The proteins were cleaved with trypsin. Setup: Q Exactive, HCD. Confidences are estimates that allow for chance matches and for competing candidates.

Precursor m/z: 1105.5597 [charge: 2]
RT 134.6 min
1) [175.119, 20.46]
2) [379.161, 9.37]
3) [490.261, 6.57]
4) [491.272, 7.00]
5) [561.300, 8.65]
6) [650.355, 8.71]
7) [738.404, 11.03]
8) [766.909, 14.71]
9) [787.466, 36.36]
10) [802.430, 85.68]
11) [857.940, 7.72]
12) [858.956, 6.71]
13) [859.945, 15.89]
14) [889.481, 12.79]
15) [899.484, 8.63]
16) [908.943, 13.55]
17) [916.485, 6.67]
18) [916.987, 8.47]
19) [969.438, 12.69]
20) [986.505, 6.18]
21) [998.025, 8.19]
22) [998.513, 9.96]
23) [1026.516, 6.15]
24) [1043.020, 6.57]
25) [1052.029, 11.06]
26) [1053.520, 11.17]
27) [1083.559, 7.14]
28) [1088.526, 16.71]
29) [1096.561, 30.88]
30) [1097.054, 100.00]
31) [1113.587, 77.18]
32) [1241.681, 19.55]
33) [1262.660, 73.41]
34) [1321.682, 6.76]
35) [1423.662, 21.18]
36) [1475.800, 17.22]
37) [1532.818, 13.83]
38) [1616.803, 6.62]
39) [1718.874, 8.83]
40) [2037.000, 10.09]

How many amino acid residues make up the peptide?
The peptide is 20 residues long.

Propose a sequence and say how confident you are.
NTYIDAGPHKPNDLIASVER
Chance of being right: 0.99

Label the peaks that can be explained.
175.119 -> y1, 379.161 -> b3, 490.261 -> y4, 561.300 -> y5, 738.404 -> y13++, 766.909 -> y14++, 787.466 -> y7, 802.430 -> y15++, 859.945 -> y16++, 916.485 -> y17++, 916.987 -> y17++ 13C, 969.438 -> b9, 998.025 -> y18++, 1096.561 -> parent-H2O++, 1097.054 -> parent-NH3++, 1113.587 -> y10, 1241.681 -> y11, 1423.662 -> b13, 1475.800 -> y13, 1532.818 -> y14, 1718.874 -> y16

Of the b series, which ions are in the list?
b3, b9 and b13.